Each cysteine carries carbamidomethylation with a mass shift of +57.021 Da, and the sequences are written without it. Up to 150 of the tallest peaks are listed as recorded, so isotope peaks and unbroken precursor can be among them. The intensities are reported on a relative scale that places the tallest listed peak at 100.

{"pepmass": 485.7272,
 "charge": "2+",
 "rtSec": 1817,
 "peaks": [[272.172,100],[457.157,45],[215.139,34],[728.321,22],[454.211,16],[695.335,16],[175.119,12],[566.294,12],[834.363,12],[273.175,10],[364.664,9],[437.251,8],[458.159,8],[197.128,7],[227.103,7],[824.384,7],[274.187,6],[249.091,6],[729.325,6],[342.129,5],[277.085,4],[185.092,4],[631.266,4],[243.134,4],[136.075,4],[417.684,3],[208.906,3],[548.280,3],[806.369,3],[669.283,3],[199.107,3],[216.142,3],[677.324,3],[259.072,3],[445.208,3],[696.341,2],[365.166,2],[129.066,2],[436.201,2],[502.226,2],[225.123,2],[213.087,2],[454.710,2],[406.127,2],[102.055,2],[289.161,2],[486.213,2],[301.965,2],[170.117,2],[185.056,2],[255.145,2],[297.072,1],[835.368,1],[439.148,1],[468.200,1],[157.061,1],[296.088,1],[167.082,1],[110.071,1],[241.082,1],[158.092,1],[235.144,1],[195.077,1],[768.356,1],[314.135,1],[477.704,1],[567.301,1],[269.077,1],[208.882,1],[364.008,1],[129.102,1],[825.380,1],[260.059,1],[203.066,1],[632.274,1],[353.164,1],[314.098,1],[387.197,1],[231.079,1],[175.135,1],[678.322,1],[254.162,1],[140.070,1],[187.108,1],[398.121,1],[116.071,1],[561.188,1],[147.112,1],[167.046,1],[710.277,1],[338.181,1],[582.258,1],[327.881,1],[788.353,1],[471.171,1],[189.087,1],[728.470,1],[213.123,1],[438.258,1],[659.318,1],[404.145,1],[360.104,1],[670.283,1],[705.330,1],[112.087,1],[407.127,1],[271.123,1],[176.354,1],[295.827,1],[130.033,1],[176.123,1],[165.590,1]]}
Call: EIPEDDPR
Match confidence: 0.99
Modifications: none | Mass error: -0.5 ppm | Intensity explained: 64% | Bonds covered: 6 of 7 | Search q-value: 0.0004 | Stretches of unproven order: E1-I2
Fragment assignments:
102.055  a1
112.087  Imm-R-NH3
158.092  y1-NH3
175.119  y1
176.123  y1 M+1
185.092  int DP-CO
199.107  int PE-CO
213.087  int DP
215.139  a2
216.142  a2 M+1
225.123  b2-H2O
227.103  int PE
243.134  b2
254.162  y2-H2O
255.145  y2-NH3
272.172  y2
273.175  y2 M+1
342.129  int PED
360.104  int EDD
364.664  y6^2
365.166  y6^2 M+1
387.197  y3
457.157  int PEDD
458.159  int PEDD M+1
502.226  y4
631.266  y5
632.274  y5 M+1
728.321  y6
729.325  y6 M+1
824.384  y7-NH3
825.380  y7-NH3 M+1
Probably mixed in: M(+15.99)EEEYVR (2+, m/z 486.21): y2 274.187, b2 277.085, b3 406.127, y3 437.251, y4 566.294, y5 695.335

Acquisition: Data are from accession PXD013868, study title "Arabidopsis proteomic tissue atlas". Source organism: Arabidopsis thaliana. The sample: strain: Columbia-0; genotype: wild type. Peptides were produced with trypsin as the protease. Fragmentation: HCD; instrument: Q Exactive HF.